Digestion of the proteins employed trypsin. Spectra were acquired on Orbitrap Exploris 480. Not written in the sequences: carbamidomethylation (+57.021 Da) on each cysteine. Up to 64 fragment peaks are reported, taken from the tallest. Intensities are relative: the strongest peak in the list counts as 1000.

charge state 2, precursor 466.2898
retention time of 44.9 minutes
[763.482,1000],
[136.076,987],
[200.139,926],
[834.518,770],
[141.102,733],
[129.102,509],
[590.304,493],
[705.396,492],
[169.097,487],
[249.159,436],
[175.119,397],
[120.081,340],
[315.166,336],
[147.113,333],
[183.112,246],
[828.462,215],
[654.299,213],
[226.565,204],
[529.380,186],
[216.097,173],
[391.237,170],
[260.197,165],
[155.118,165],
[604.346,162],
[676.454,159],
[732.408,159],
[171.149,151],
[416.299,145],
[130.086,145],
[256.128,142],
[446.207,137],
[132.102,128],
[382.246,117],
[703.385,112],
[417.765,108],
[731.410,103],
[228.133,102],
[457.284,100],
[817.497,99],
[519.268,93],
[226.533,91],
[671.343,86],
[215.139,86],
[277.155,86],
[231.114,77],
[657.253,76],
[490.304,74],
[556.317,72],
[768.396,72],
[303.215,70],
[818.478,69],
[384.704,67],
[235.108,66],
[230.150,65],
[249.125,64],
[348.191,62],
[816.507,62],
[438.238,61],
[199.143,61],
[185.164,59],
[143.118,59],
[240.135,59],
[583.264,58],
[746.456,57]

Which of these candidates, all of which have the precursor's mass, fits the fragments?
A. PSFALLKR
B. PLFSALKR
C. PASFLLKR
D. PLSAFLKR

Candidate C. A count of matched b and y ions gives 6 for A, 5 for B, 11 for C and 5 for D.

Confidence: confident
Peak identities:
- y1, 175.119
- y2, 303.215
- y3, 416.299
- y4, 529.380
- y5, 676.454
- y6, 763.482
- y6²⁺, 382.246
- y7, 834.518
- y7²⁺, 417.765
- b2, 169.097
- b3, 256.128
- y6-NH3, 746.456
- y7-H2O, 816.507
- y7-NH3, 817.497
- a2, 141.102
- a3, 228.133
- prec-H2O²⁺, 457.284
- int SFL, 348.191
- Imm-F, 120.081